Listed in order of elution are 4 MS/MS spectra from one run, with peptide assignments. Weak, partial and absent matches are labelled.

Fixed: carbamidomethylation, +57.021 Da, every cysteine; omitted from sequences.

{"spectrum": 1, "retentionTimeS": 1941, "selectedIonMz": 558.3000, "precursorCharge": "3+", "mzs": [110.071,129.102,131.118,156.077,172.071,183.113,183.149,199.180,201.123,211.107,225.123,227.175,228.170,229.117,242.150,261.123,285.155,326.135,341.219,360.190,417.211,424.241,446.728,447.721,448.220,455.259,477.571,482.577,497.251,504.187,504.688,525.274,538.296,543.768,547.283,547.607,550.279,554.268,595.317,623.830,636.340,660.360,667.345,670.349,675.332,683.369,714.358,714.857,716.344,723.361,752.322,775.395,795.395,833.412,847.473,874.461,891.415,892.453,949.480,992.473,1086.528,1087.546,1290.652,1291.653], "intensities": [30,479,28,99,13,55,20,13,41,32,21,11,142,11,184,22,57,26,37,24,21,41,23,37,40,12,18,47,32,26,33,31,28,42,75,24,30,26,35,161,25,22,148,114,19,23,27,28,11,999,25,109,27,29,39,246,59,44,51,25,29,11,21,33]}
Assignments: 156.077 y1, 455.259 y4, 795.395 y7, 892.453 y8, 446.728 y8 2+, 1086.528 y10, 543.768 y10 2+, 723.361 y13 2+, 482.577 y13 3+, 525.274 y14 3+, 228.170 b2, 714.358 y13-H2O 2+, 360.190 internal PYV, 497.251 internal PYVH, 554.268 internal PYVHG, 110.071 immonium H, 714.857 y13-H2O 2+ M+1
Ranked matches:
- VKPYVHGPPQDLSVH (fairly high, 90%)
PTMs: none
Explained intensity: 39%
Protein match: Proto-oncogene vav (VAV1, P15498)
Protein positions: 655-669
Species: Homo sapiens

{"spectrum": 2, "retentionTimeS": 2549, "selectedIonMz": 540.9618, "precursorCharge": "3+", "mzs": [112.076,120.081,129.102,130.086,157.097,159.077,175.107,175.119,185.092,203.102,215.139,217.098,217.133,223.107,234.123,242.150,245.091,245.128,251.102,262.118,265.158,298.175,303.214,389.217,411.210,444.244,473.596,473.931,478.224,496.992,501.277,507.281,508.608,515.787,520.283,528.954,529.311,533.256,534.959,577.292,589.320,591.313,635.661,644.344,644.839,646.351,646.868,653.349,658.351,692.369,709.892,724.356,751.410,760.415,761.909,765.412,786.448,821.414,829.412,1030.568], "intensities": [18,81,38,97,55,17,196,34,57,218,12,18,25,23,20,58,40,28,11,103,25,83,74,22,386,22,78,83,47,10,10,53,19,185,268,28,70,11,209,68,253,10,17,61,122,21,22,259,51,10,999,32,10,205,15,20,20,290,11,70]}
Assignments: 175.119 y1, 303.214 y2, 529.311 y4, 265.158 y4 2+, 658.351 y5, 786.448 y6, 1030.568 y8, 515.787 y8 2+, 589.320 y9 2+, 653.349 y10 2+, 709.892 y11 2+, 473.596 y11 3+, 760.415 y12 2+, 507.281 y12 3+, 203.102 b2, 444.244 b4, 591.313 b5, 644.344 y10-H2O 2+, 644.839 y10-NH3 2+, 751.410 y12-H2O 2+, 185.092 b2-H2O, 298.175 b3-H2O, 175.107 a2, 534.959 precursor-H2O 3+, 215.139 internal TL, 217.133 internal FP-CO, 242.150 internal LQ, 245.128 internal FP, 389.217 internal LQF, 120.081 immonium F, 473.931 y11 3+ M+1
Ranked matches:
- TTLQFPFKEPEKR (high, 99%)
PTMs: none
Explained intensity: 68%
Protein match: Proto-oncogene vav (VAV1, P15498)
Protein positions: 759-771
Species: Homo sapiens

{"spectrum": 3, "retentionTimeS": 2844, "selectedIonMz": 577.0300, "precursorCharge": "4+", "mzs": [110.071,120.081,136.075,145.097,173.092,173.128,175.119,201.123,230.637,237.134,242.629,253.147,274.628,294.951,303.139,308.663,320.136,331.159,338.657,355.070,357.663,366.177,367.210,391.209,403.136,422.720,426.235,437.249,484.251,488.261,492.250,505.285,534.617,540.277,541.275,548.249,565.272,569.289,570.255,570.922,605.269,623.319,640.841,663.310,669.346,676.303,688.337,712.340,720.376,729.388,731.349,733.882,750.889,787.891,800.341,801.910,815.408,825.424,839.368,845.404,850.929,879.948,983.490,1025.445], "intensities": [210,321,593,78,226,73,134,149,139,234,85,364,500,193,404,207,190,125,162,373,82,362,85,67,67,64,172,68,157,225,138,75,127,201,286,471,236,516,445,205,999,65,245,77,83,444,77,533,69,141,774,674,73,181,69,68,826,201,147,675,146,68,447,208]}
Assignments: 175.119 y1, 548.249 y4, 274.628 y4 2+, 605.269 y5, 303.139 y5 2+, 676.303 y6, 338.657 y6 2+, 839.368 y7, 1025.445 y8, 787.891 y13 2+, 845.404 y14 2+, 237.134 b2, 391.209 b4, 488.261 b5, 308.663 b6 2+, 731.349 b7, 366.177 b7 2+, 422.720 b8 2+, 640.841 b12 2+, 733.882 b13 2+, 815.408 b14 2+, 850.929 b15 2+, 484.251 y4-CH4SO, 242.629 y4-CH4SO 2+, 541.275 y5-CH4SO, 357.663 b7-NH3 2+, 173.128 internal LS-CO, 201.123 internal LS, 437.249 internal LSVH, 110.071 immonium H, 136.075 immonium Y
Ranked matches:
- VHGPPQDLSVHLWYAGPM(+15.99)ER (fairly high, 90%)
PTMs: oxidation on M18
Explained intensity: 61%
Protein match: Proto-oncogene vav (VAV1, P15498)
Protein positions: 659-678
Species: Homo sapiens

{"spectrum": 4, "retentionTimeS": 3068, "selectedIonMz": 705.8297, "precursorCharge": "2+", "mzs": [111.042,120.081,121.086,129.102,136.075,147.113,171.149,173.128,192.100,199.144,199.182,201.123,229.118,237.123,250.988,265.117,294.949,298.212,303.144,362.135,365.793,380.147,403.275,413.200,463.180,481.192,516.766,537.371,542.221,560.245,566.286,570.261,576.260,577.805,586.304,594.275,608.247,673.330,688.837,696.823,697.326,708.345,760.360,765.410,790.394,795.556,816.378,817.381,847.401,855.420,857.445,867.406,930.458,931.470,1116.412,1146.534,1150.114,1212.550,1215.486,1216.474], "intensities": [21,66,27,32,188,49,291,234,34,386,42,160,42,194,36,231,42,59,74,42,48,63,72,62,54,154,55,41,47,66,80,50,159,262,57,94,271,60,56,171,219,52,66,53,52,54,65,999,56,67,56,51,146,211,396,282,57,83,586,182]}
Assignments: 303.144 y2, 560.245 y4, 673.330 y5, 760.360 y6, 817.381 y7, 930.458 y8, 1146.534 y10, 265.117 b2, 380.147 b3, 481.192 b4, 594.275 b5, 362.135 b3-H2O, 463.180 b4-H2O, 576.260 b5-H2O, 237.123 a2, 696.823 precursor-H2O 2+, 173.128 internal SI-CO, 201.123 internal SI, 120.081 immonium F, 136.075 immonium Y, 697.326 precursor-H2O 2+ M+1
Ranked matches:
- YTDTLGSIQ(+0.98)QHF (medium, 65%)
- YTDTLGSIQQ(+0.98)HF (very low, 30%)
The peaks do not settle the modification site.
Protein match: Proto-oncogene vav (VAV1, P15498)
Protein positions: 209-220
Species: Homo sapiens

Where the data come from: The sample was sourced from Homo sapiens. Precursor fragmentation: HCD.